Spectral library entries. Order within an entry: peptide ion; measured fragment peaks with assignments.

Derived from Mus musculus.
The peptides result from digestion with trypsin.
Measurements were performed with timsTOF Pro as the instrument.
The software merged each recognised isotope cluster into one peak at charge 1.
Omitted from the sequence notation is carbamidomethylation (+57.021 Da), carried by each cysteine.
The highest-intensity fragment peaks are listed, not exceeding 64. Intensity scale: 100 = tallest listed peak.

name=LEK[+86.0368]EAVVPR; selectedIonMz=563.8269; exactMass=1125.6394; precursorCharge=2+
m/z (Th)|abundance|Ion
255.144|1|y2-17
272.171|3|y2
315.176|1|
344.181|2|int(EK[+86.0368])
371.241|9|y3
372.177|1|
415.216|1|int(K[+86.0368]EA)
429.274|2|a3
438.733|1|
455.213|2|
457.234|1|
457.267|10|b3
470.303|5|y4
474.274|1|
477.749|1|
520.315|1|
541.345|18|y5
558.312|2|a4
586.312|3|b4
625.326|1|
657.347|6|b5
662.328|5|
670.388|25|y6
756.410|9|b6
837.480|1|b7-18
855.479|2|b7
876.461|6|
884.352|1|
884.521|38|y7
1013.562|12|y8
1039.531|1|
1063.567|2|
1090.633|6|
1108.629|8|
1125.535|3|
1126.645|100|p
1128.556|3|
//
ID confidence: probable

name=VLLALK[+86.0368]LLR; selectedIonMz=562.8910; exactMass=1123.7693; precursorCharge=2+
m/z (Th)|abundance|Ion
284.199|2|
289.206|4|
319.145|1|
326.244|7|b3
365.255|2|
369.287|1|a4
397.281|1|b4
398.269|1|
401.288|5|y3
426.935|1|
504.969|1|
513.366|2|
534.736|2|
540.385|1|
542.757|1|
554.326|1|
611.406|1|
615.418|21|y4
625.418|4|
626.435|3|
629.793|2|
676.936|4|
679.478|1|
703.940|1|
710.500|2|
713.410|1|
724.501|2|b6
725.530|1|
728.503|49|y5
731.521|1|
766.551|1|
799.541|83|y6
799.986|2|
825.400|2|
837.575|5|b7
844.350|1|
877.583|1|
879.788|1|
912.625|100|y7
922.660|1|
950.663|2|b8
951.681|1|
984.871|2|
1025.714|6|y8
1036.685|1|
1124.779|10|p
//
ID confidence: probable